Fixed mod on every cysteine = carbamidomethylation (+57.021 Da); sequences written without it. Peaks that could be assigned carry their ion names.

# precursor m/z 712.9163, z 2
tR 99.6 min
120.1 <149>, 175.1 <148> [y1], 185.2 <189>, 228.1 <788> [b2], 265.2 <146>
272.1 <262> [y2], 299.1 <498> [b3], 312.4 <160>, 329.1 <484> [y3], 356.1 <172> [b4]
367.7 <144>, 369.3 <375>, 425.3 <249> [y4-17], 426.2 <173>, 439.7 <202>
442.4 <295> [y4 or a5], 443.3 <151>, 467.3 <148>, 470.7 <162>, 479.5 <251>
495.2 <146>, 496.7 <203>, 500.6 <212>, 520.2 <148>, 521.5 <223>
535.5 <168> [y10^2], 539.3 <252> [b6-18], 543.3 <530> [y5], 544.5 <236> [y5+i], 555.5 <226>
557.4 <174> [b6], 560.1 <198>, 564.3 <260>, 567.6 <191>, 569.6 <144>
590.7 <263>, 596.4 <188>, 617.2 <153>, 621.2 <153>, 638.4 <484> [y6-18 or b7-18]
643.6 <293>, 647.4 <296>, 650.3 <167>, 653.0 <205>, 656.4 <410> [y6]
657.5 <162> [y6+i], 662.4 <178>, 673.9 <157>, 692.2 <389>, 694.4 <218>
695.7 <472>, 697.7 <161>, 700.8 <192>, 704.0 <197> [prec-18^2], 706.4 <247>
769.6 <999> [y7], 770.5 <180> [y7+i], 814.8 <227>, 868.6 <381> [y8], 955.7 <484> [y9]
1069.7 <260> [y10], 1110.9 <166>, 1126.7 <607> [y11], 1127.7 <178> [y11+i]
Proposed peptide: [Carbamyl]-ALAGNSVLLTLGPR
Est. probability: 0.90
Lower-ranked matches: n/a
Modified residues: carbamylation on the N-terminus
Molecular formula: C62H109N19O19
Theoretical neutral mass: 1423.8147 Da
Precursor error: +2.3 ppm
Explained intensity: 51%
Cleavages seen: 11 of 13
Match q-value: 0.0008
Neutral mass: 1423.818 Da
Residues the ladder does not order: A1-L2, T10-L11

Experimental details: The sample was taken from Methylorubrum extorquens PA1. Enzymatic digestion was performed using trypsin. Note that the data were acquired on Orbitrap Fusion with HCD fragmentation. MS2 resolution: low (0.5 m/z tolerance).